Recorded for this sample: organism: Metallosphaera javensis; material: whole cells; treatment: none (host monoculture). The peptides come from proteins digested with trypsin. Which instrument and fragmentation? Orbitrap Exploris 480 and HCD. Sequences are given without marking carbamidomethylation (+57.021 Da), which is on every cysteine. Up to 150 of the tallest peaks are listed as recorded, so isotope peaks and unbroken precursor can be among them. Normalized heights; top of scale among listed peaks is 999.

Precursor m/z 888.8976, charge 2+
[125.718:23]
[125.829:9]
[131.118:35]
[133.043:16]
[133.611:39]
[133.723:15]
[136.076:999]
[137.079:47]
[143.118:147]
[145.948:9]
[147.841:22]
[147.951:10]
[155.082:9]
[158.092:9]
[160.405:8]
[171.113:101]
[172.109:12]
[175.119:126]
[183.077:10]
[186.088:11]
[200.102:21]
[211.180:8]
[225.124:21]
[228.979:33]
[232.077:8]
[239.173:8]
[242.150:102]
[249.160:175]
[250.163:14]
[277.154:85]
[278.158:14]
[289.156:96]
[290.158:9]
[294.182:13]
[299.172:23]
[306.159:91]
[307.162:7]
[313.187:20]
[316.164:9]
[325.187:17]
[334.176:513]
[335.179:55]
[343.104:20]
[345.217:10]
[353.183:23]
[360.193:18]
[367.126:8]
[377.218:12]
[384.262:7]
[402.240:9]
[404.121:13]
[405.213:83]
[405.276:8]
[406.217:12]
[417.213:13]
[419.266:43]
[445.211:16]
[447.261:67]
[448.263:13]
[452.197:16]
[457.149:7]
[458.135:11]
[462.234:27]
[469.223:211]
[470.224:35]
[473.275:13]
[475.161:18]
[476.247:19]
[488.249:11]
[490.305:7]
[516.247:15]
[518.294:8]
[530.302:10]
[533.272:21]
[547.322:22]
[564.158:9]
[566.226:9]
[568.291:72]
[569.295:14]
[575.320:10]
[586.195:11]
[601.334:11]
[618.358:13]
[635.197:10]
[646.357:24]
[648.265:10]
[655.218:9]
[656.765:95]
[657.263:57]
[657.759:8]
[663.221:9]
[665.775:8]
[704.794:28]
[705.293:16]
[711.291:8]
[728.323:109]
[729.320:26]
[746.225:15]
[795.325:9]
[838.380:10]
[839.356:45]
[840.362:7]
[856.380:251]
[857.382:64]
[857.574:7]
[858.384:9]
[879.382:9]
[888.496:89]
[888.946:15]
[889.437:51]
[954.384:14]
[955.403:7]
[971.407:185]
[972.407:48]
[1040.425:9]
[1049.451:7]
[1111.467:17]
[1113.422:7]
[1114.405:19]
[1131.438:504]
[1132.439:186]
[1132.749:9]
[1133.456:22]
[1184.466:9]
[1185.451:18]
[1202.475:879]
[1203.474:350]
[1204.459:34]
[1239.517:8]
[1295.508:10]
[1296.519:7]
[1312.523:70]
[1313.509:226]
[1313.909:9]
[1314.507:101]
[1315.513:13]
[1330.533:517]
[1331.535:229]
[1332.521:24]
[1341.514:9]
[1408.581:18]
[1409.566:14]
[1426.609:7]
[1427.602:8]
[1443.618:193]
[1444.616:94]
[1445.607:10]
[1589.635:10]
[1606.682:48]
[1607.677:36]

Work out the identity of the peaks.
175.119: y1 +R; 306.159: y2 +M; 469.223: y3 +Y; 568.291: y4 +V; 728.323: y5 +C; 856.380: y6 +Q; 971.407: y7 +D; 1131.438: y8 +C; 566.226: y8++; 1202.475: y9 +A; 1330.533: y10 +Q; 665.775: y10++; 1443.618: y11 +L; 1606.682: y12 +Y; 171.113: b2 +GI; 334.176: b3 +Y; 447.261: b4 +L; 575.320: b5 +Q; 646.357: b6 +A; 158.092: y1-NH3; 452.197: y3-NH3; 711.291: y5-NH3; 839.356: y6-NH3; 954.384: y7-NH3; 1113.422: y8-H2O; 1114.405: y8-NH3; 1184.466: y9-H2O; 1185.451: y9-NH3; 1312.523: y10-H2O; 1313.509: y10-NH3; 656.765: y10-H2O++; 795.325: y12-NH3++; 316.164: b3-H2O; 143.118: a2; 419.266: a4; 547.322: a5; 618.358: a6; 172.109: int. QA-CO; 200.102: int. QA; 232.077: int. AC; 242.150: int. LQ; 249.160: int. IY-CO; 277.154: int. IY; 313.187: int. LQA; 404.121: int. CDQ; 405.213: int. YLQ; 475.161: int. QACD; 476.247: int. YLQA; 518.294: int. IYLQ; 564.158: int. CDQC; 133.043: imm C(cam); 136.076: imm Y; 137.079: imm Y 13C; 250.163: int. IY-CO 13C; 278.158: int. IY 13C; 307.162: y2 13C; 335.179: b3 13C; 406.217: int. YLQ 13C; 448.263: b4 13C; 470.224: y3 13C; 569.295: y4 13C; 657.263: y10-H2O++ 13C; 657.759: y10-H2O++ 13C2; 729.320: y5 13C; 840.362: y6-NH3 13C; 857.382: y6 13C; 858.384: y6 13C2; 972.407: y7 13C; 1132.439: y8 13C; 1203.474: y9 13C; 1314.507: y10-NH3 13C; 1315.513: y10-NH3 13C2; 1331.535: y10 13C; 1444.616: y11 13C; 1445.607: y11 13C2; 1607.677: y12 13C

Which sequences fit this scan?
GIYLQACDQCVYMR
Reliability: high

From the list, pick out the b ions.
b2, b3, b4, b5 and b6.

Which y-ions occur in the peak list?
y1, y2, y3, y4, y5, y6, y7, y8, y9, y10, y11 and y12.

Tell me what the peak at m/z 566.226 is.
m/z 566.226 is identified as y8++, representing the last 8 residues (CDQCVYMR), charge 2+.